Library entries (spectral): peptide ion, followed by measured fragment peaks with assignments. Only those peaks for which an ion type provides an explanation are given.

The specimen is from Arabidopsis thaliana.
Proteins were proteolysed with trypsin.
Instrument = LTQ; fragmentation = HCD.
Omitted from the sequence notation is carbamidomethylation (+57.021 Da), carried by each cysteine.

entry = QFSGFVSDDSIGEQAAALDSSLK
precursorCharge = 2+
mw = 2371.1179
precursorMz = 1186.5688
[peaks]
1805.885: 164 "y18"
1706.807: 521 "y17"
1619.776: 148 "y16"
1504.746: 182 "y15"
1389.721: 245 "y14"
1302.689: 182 "y13"
1189.604: 1000 "y12"
1177.567: 371 "parent-H2O++"
1132.583: 133 "y11"
1053.419: 61 "b10-NH3"
1003.542: 262 "y10"
986.514: 104 "y10-NH3"
965.401: 94 "b9-H2O"
875.484: 348 "y9"
850.371: 79 "b8-H2O"
804.446: 434 "y8"
736.329: 114 "b7-NH3"
733.408: 572 "y7"
666.325: 196 "b6"
662.371: 476 "y6"
649.298: 416 "b6-NH3"
648.313: 159 "b6-H2O"
638.332: 93 "a6"
567.255: 255 "b5"
550.225: 889 "b5-NH3"
549.292: 542 "y5"
539.262: 180 "a5"
439.197: 119 "internal-FSGF"
434.260: 578 "y4"
420.187: 200 "b4"
403.160: 751 "b4-NH3"
402.177: 114 "b4-H2O"
391.197: 162 "internal-SGFV"
363.163: 209 "b3"
347.228: 186 "y3"
346.137: 127 "b3-NH3"
345.156: 104 "b3-H2O"
292.128: 317 "internal-FSG"
276.134: 436 "b2"
260.197: 123 "y2"
259.107: 118 "b2-NH3"
258.124: 99 "b2-H2O"
248.139: 471 "a2"
205.097: 60 "internal-GF"
147.113: 169 "y1"
130.086: 81 "y1-NH3"
129.102: 74 "y1-H2O"
120.081: 368 "imm. F"
101.071: 80 "a1"
Estimated probability: 0.99

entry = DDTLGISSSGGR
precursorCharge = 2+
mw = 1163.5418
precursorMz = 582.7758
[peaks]
990.445: 287 "b11"
833.452: 146 "y9"
720.361: 1000 "y8"
663.339: 198 "y7"
550.256: 759 "y6"
463.227: 179 "y5"
332.108: 438 "b3"
314.097: 374 "b3-H2O"
231.061: 254 "b2"
175.119: 269 "y1"
Estimated probability: 0.99

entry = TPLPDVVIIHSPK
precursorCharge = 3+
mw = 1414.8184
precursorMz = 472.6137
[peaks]
1007.584: 124 "y9"
892.556: 163 "y8"
793.489: 321 "y7"
722.404: 147 "b7"
694.423: 607 "y6"
623.337: 252 "b6"
609.358: 152 "y11++"
595.343: 119 "a6"
581.340: 507 "y5"
552.823: 1000 "y10++"
524.264: 158 "b5"
468.252: 369 "y4"
411.221: 239 "internal-PDVV"
331.196: 496 "y3"
312.190: 278 "b3"
312.153: 534 "internal-PDV"
244.165: 395 "y2"
199.107: 397 "b2"
171.112: 605 "a2"
147.112: 154 "y1"
130.085: 130 "y1-NH3"
129.102: 314 "y1-H2O"
110.071: 321 "imm. H"
Estimated probability: 0.99

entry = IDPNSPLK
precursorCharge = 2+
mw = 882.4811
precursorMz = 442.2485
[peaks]
770.407: 144 "y7"
655.376: 747 "y6"
558.324: 98 "y5"
444.282: 128 "y4"
357.250: 248 "y3"
328.191: 548 "y6++"
299.132: 83 "internal-PNS"
229.118: 330 "b2"
201.123: 583 "a2"
147.113: 545 "y1"
130.086: 394 "y1-NH3"
129.102: 1000 "y1-H2O"
Estimated probability: 0.99